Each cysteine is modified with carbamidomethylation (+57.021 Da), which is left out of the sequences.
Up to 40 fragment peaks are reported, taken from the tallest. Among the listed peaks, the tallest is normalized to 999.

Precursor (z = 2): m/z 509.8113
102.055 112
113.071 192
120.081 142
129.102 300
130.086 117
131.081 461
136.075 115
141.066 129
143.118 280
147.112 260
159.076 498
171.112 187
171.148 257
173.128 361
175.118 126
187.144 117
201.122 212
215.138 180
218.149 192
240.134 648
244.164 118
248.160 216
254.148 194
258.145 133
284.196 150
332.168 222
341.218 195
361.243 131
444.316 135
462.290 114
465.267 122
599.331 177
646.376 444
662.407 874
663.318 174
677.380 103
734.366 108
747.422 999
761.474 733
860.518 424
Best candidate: GTVVSLTLTK (confidence 0.99)
Elemental formula: C45H83N11O15
Theoretical neutral mass: 1017.6070 Da
Explained intensity: 51%
Measured neutral mass: 1017.608 Da
Order not shown by the fragments: G1-T2, S5-L6
Annotated peaks:
129.102: y1-H2O
130.086: y1-NH3
131.081: a2
141.066: b2-H2O
147.112: y1
159.076: b2
173.128: int. TV-CO
187.144: int. LT-CO
201.122: int. TV
215.138: int. LT
240.134: b3-H2O
248.160: y2
258.145: b3
361.243: y3
462.290: y4
662.407: y6
761.474: y7

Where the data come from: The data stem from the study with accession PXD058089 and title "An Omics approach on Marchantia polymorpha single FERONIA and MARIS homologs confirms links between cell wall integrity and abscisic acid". The sample was prepared from Marchantia polymorpha. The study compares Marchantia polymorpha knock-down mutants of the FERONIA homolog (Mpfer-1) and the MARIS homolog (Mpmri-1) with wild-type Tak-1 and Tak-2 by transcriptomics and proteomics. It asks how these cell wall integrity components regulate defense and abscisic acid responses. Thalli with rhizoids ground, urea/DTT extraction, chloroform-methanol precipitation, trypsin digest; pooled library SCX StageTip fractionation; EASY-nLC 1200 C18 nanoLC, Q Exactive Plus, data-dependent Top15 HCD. The sample: run type: fraction series; material: thallus with rhizoids; pooled conditions: Tak-1, Tak-2, Mpfer-1, Mpmri-1; extract: strong cation exchange fractionation; fraction: SCX fraction 5. For digestion, trypsin was used. Measured on Q Exactive Plus (HCD).